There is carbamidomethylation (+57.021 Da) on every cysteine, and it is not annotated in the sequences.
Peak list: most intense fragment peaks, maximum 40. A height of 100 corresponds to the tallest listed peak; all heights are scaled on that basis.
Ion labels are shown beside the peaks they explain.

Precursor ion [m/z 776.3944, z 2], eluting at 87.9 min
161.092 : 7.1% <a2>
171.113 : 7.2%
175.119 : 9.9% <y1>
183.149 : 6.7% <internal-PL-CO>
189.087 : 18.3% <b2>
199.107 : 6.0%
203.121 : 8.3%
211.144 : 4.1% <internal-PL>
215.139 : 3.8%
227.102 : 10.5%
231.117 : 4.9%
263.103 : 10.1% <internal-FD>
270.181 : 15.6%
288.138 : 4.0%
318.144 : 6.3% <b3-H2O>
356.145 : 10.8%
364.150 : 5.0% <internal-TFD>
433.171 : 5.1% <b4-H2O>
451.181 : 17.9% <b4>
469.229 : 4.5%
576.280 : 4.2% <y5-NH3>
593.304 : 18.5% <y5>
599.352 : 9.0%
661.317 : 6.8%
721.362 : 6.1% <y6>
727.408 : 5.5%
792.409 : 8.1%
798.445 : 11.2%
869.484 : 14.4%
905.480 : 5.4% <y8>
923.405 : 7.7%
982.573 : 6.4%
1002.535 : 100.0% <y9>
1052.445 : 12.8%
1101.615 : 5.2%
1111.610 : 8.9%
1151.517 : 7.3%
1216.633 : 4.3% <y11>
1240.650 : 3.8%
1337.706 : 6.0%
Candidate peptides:
- STFDVPLAQPGTYR 0.99
Modifications: none
Elemental formula: C70H106N18O22
Explained intensity: 55%
Bond coverage: 8 of 13
Protein: DUF4198 domain-containing protein (Rmet_5638, Q1LBH9)
Probable second peptide in the scan: ITPEELAAQPDLVR, charge 2, m/z 776.42; its peaks: b2 215.139, y5 599.352, y6 727.408, y7 798.445, y8 869.484, y9 982.573, y10 1111.610, y11 1240.650, y12 1337.706

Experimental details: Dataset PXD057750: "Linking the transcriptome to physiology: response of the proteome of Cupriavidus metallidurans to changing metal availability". Material from Cupriavidus metallidurans CH34 was analysed. Conditions of this sample: medium: Tris-buffered mineral salt medium with sodium gluconate. Proteins were digested with trypsin. Fragmentation by HCD; spectra measured on Orbitrap Exploris 480.